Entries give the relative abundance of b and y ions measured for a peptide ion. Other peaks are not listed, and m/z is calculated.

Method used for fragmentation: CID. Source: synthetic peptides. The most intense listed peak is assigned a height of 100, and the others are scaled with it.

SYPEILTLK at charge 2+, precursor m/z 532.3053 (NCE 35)
251.103 13 b2
361.245 2 y3
407.258 100 y7++
474.329 1 y4
703.366 2 b6
813.508 52 y7

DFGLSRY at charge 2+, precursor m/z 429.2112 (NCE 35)
182.081 6 y1
263.103 40 b2
320.124 33 b3
338.182 5 y2
371.698 4 y6++
425.214 11 y3
520.240 2 b5
538.298 10 y4
595.320 100 y5
676.341 9 b6

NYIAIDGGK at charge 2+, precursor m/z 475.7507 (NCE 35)
188.595 1 y4++
261.156 3 y3
278.114 37 b2
376.183 5 y4
391.198 36 b3
418.729 4 y8++
462.235 6 b4
489.267 10 y5
560.304 62 y6
575.319 2 b5
673.388 100 y7
690.346 1 b6